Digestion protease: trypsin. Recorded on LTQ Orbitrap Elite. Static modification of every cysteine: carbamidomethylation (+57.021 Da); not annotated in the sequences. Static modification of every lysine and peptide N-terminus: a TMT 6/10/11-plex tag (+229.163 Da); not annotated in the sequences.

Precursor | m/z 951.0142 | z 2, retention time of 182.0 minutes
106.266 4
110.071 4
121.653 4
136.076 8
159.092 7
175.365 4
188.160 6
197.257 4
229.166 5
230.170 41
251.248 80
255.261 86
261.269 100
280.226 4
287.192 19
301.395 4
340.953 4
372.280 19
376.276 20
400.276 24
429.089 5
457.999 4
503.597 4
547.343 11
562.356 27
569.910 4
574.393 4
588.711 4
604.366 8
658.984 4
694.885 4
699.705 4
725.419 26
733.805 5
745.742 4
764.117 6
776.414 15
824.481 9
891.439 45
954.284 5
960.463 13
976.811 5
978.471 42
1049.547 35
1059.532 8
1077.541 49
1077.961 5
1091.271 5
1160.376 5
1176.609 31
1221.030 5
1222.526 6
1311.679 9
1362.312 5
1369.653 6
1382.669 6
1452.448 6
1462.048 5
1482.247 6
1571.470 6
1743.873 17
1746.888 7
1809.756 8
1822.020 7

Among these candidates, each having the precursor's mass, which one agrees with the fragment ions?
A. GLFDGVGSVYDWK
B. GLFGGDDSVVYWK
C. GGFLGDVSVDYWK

B, sequence GLFGGDDSVVYWK. Matched b and y ions per candidate: 5 for A, 13 for B and 7 for C.

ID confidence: 99%
Explained peaks: Imm-Y at 136.076 | Imm-W at 159.092 | intact tag at 230.170 | b1 at 287.192 | a2 at 372.280 | y1 at 376.276 | b2 at 400.276 | b3 at 547.343 | y2 at 562.356 | b4 at 604.366 | y3 at 725.419 | b6 at 776.414 | y4 at 824.481 | b7 at 891.439 | b8-H2O at 960.463 | b8 at 978.471 | a9 at 1049.547 | b9-H2O at 1059.532 | b9 at 1077.541 | b10 at 1176.609